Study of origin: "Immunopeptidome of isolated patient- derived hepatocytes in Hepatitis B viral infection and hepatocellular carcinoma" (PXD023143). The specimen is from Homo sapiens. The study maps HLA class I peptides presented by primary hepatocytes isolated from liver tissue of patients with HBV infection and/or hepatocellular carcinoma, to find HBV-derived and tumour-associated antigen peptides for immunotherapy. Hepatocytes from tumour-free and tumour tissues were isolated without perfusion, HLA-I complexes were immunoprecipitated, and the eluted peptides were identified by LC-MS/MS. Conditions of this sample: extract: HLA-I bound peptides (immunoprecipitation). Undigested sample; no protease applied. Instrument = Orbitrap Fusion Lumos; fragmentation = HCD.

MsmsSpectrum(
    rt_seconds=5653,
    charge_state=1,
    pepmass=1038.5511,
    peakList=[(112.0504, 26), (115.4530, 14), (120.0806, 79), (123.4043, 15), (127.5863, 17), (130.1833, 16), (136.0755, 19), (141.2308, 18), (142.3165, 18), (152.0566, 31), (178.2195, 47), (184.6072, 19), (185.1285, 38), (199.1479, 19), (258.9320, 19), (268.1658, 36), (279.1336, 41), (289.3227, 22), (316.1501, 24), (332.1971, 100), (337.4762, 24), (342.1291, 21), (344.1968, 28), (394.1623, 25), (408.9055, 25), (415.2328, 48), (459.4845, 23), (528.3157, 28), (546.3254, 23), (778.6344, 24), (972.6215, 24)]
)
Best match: ALFLTVDPY, probability 99%
Modifications: none
Elemental formula: C51H75N9O14
Theoretical neutral mass: 1037.5433 Da
Error: +0.5 ppm
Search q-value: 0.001
Measured neutral mass: 1037.544 Da
Order taken from the database: A1-L2, L4-T5, P8-Y9
Annotated peaks: immonium F (120.0806); immonium Y (136.0755); b2 (185.1285); y2 (279.1336); int. TVD (316.1501); b3 (332.1971); y3 (394.1623); b5-H2O (528.3157); b5 (546.3254)